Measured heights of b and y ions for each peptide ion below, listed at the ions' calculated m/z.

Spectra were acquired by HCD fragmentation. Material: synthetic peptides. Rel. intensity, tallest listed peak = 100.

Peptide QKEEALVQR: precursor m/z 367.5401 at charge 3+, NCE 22
ion 152.092: 1 (y2^2); ion 175.119: 7 (y1); ion 201.627: 11 (y3^2); ion 257.161: 1 (b2); ion 258.127: 1 (b4^2); ion 258.169: 8 (y4^2);
ion 293.645: 5 (b5^2); ion 293.687: 1 (y5^2); ion 303.178: 52 (y2); ion 350.187: 4 (b6^2); ion 386.203: 1 (b3); ion 399.721: 1 (b7^2);
ion 402.246: 100 (y3); ion 486.777: 3 (y8^2); ion 515.246: 2 (b4); ion 515.330: 25 (y4); ion 586.283: 12 (b5); ion 586.367: 4 (y5);
ion 699.367: 6 (b6); ion 715.410: 2 (y6); ion 798.436: 1 (b7); ion 844.452: 2 (y7)

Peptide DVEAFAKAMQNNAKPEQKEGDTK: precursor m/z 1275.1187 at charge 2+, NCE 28
ion 344.145: 4 (b3); ion 415.182: 12 (b4); ion 420.209: 8 (y4); ion 549.251: 8 (y5); ion 562.251: 8 (b5); ion 633.288: 11 (b6);
ion 677.346: 6 (y6); ion 761.383: 2 (b7); ion 805.405: 9 (y7); ion 832.420: 12 (b8); ion 934.448: 2 (y8); ion 958.978: 10 (y17^2);
ion 963.460: 7 (b9); ion 994.497: 7 (y18^2); ion 1000.997: 3 (b18^2); ion 1031.500: 52 (y9); ion 1065.518: 9 (b19^2); ion 1068.031: 9 (y19^2);
ion 1091.519: 5 (b10); ion 1094.029: 5 (b20^2); ion 1103.550: 15 (y20^2); ion 1151.542: 100 (b21^2); ion 1159.595: 7 (y10); ion 1168.071: 8 (y21^2);
ion 1202.066: 12 (b22^2); ion 1217.605: 14 (y22^2); ion 1230.632: 5 (y11); ion 1319.605: 3 (b12); ion 1344.675: 2 (y12); ion 1390.642: 3 (b13);
ion 1458.718: 3 (y13); ion 1518.737: 7 (b14)

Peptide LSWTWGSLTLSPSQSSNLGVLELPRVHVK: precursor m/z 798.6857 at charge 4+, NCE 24
ion 147.113: 2 (y1); ion 201.123: 7 (b2); ion 387.203: 2 (b3); ion 488.250: 6 (b4); ion 545.840: 1 (y9^2); ion 592.676: 2 (y16^3);
ion 623.885: 8 (y11^2); ion 654.037: 100 (y18^3); ion 674.330: 3 (b5); ion 680.427: 2 (y12^2); ion 683.048: 32 (y19^3); ion 720.743: 3 (y20^3);
ion 731.351: 2 (b6); ion 737.449: 4 (y13^2); ion 754.425: 7 (y21^3); ion 780.965: 9 (y14^2); ion 792.120: 3 (y22^3); ion 824.481: 19 (y15^2);
ion 840.138: 3 (y24^3); ion 888.510: 11 (y16^2); ion 902.164: 3 (y25^3); ion 931.467: 4 (b8); ion 932.026: 10 (y17^2); ion 935.847: 2 (y26^3);
ion 980.552: 60 (y18^2); ion 1024.068: 20 (y19^2); ion 1032.515: 6 (b9); ion 1080.610: 3 (y20^2); ion 1145.599: 3 (b10); ion 1232.631: 5 (b11)

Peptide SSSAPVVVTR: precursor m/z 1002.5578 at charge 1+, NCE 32
ion 175.119: 100 (y1); ion 276.167: 21 (y2); ion 375.235: 22 (y3); ion 430.193: 41 (b5); ion 474.303: 23 (y4); ion 529.262: 61 (b6);
ion 628.330: 39 (b7); ion 670.425: 68 (y6); ion 727.398: 21 (b8); ion 741.462: 24 (y7); ion 828.494: 23 (y8)

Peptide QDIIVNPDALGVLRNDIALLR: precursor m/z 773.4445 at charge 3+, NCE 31
ion 175.119: 7 (y1); ion 244.093: 13 (b2); ion 288.203: 1 (y2); ion 357.177: 8 (b3); ion 470.261: 3 (b4); ion 569.329: 5 (b5);
ion 585.408: 11 (y5); ion 620.380: 3 (y11^2); ion 676.922: 3 (y12^2); ion 683.372: 2 (b6); ion 712.441: 31 (y13^2); ion 769.954: 4 (y14^2);
ion 818.481: 94 (y15^2); ion 875.502: 100 (y16^2)